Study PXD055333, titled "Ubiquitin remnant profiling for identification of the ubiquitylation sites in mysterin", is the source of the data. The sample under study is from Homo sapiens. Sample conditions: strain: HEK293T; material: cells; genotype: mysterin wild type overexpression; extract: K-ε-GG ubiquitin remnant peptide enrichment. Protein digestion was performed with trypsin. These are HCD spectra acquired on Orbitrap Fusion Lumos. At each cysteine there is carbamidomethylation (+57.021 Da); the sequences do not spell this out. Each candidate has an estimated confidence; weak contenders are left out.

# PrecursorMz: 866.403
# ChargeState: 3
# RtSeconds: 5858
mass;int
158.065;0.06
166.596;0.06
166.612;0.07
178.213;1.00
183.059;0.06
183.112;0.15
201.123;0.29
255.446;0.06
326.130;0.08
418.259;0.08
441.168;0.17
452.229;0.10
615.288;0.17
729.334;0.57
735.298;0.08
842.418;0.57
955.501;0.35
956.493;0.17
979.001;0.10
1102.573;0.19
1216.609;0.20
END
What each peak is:
- 452.229: y3
- 615.288: y4
- 729.334: y5
- 842.418: y6
- 955.501: y7
- 1102.573: y8
- 1216.609: y9
- 441.168: b4-H2O
- 735.298: b6-H2O
- 201.123: a2
Top hit: EVDDFFEQEK(+114.04)NFLINYYNR
Probability correct: 90%
Theoretical neutral mass: 2596.1870 Da
Matched intensity: 59%
Backbone bonds with an ion: 7 of 18
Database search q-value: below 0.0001
From protein: Sorting nexin-5 (SNX5, Q9Y5X3)
Protein positions: 204-222
Protein's organism: Homo sapiens
Order not shown by the fragments: E1-K10, Y17-R19